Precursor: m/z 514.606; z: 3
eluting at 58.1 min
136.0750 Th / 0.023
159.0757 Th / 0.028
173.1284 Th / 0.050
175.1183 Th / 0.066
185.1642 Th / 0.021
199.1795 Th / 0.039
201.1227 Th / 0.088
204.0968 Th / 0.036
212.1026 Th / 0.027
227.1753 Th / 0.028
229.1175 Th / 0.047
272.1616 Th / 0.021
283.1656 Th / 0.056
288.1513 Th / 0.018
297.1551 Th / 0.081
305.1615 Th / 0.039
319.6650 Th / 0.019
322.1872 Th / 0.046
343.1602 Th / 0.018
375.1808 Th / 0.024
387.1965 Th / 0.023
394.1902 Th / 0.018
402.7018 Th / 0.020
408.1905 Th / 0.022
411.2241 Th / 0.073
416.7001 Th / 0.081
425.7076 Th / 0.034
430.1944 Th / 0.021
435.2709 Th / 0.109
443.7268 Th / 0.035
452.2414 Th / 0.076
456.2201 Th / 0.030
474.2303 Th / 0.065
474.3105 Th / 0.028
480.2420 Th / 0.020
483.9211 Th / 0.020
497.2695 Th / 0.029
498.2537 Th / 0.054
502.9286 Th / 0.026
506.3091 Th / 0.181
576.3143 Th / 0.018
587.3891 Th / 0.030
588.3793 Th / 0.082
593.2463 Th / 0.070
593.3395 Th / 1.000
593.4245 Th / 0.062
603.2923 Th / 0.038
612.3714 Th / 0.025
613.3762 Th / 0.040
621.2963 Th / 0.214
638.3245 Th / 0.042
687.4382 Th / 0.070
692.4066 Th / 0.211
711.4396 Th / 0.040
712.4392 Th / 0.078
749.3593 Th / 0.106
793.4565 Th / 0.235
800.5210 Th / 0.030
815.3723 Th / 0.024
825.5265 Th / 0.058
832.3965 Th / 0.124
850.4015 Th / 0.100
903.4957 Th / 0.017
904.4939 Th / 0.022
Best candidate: K[GG]GSSFQTVSALFR (confident)
Theoretical neutral mass: 1540.7998 Da | Intensity explained: 66% | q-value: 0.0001 | Observed mass: 1540.796 Da
Assigned peaks:
593.3395: y5
793.4565: y7
621.2963: b5
692.4066: y6
506.3091: y4
832.3965: b7-H2O
435.2709: y3
749.3593: b6
850.4015: b7
201.1227: int TV
416.7001: b7-H2O++
175.1183: y1
474.2303: b4
173.1284: int TV-CO
322.1872: y2
305.1615: y2-NH3
603.2923: b5-H2O
425.7076: b7++
456.2201: b4-H2O
159.0757: int SA
375.1808: b6++
387.1965: b3
904.4939: y8-NH3
272.1616: int SAL
576.3143: y5-NH3
903.4957: y8-H2O

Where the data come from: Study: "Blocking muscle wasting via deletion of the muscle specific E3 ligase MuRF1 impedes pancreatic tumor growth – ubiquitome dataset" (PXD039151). Material from Mus musculus was analysed. The study asks whether the muscle-specific E3 ubiquitin ligase MuRF1 is required for muscle wasting caused by pancreatic cancer. Wild-type and MuRF1 knockout mice received orthotopic KPC pancreatic tumor cells or saline (sham), and tibialis anterior muscles were collected over tumor progression. This dataset covers the ubiquitinome, measured on pooled muscle samples per group. Recorded for this sample: material: tibialis anterior muscle (pooled); extract: diGly (K-ε-GG) ubiquitin remnant peptide enrichment. The peptides come from proteins digested with trypsin. How were the spectra acquired? On Orbitrap Fusion Lumos, using HCD.